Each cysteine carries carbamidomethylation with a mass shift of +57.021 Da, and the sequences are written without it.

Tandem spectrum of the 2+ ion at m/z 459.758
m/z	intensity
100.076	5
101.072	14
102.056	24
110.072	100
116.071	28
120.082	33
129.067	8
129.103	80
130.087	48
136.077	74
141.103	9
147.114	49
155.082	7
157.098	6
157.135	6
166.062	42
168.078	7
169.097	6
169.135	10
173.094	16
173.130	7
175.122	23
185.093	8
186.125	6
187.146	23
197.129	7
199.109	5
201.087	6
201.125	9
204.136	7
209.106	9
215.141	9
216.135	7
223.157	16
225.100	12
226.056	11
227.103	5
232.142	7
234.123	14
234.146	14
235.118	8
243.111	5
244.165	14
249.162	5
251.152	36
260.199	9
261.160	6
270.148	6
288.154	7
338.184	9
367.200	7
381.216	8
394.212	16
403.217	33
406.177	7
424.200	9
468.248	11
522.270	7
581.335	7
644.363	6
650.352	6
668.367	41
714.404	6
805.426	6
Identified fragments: 110.072: H immonium, 120.082: F immonium, 129.103: y1-H2O+, 130.087: y1-NH3+, 147.114: y1+, 173.130: internal-SL-CO, 201.125: internal-SL, 216.135: y2-H2O+, 223.157: a2+, 225.100: internal-HS, 234.146: y2+, 251.152: b2+, 338.184: b3+, 381.216: y3+, 394.212: y7-H2O++, 403.217: y7++, 468.248: y4+, 581.335: y5+, 650.352: y6-H2O+, 668.367: y6+, 805.426: y7+
Putative peptide: IHSLSFSK [firm, 99%]
PTMs: none
Molecular formula: C42H67N11O12
Share of listed intensity explained: 52%
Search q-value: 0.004
Measured neutral mass: 917.501 Da
Peptide ends: one end was not made by the enzyme

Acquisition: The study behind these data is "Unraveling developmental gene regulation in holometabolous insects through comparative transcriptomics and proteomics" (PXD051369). Origin (species): Bombyx mori. Sample details: material: whole animal; time: egg, freshly laid (white); stage: egg. The digesting enzyme was trypsin. The fragmentation method was HCD, and the measurements were made on Orbitrap Exploris 480.